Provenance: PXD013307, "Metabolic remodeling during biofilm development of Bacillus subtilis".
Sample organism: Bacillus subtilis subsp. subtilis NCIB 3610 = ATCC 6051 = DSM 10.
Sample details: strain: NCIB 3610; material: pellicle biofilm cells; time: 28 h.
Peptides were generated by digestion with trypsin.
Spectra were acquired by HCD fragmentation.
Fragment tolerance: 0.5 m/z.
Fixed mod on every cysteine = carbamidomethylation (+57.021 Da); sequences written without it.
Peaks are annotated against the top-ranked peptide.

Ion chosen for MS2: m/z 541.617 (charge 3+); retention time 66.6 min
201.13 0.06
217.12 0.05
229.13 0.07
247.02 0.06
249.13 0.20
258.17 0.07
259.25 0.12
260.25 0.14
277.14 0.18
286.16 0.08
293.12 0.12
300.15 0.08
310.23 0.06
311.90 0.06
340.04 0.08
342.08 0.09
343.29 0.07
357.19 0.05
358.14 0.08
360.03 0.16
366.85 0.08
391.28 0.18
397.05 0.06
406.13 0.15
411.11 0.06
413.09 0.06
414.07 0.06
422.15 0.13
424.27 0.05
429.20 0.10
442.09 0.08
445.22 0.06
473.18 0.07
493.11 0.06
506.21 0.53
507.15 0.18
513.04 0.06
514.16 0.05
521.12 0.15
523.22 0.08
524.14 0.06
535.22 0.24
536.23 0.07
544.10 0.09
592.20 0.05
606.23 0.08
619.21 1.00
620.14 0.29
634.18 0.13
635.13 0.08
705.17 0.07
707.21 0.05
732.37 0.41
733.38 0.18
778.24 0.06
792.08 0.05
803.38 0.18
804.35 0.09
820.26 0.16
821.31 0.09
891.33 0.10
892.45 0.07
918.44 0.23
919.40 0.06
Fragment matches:
- 619.21: y5
- 506.21: y4
- 732.37: y6
- 620.14: y5+i
- 535.22: b4
- 918.44: y8
- 249.13: a2
- 277.14: b2
- 507.15: y4+i
- 803.38: y7
- 391.28: y3
- 733.38: y6+i
- 820.26: b7
- 406.13: b3
- 260.25: y2
- 634.18: b5
- 891.33: b8
- 821.31: b7+i
- 804.35: y7+i
- 366.85: y6^2
- 606.23: a5
- 892.45: b8+i
- 536.23: b4+i
- 919.40: y8+i
- 310.23: y5^2
Leading candidate: IYEEVADALLDMIK [near certain, 99%]
Chemical formula: C73H119N15O24S
Cleavages seen: 11 of 13
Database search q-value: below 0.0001
From protein: GntR-type transcriptional regulator (lutR, A0A060A016)
Residues: 11-24
Order not fixed by the main ion series: I1-Y2, I13-K14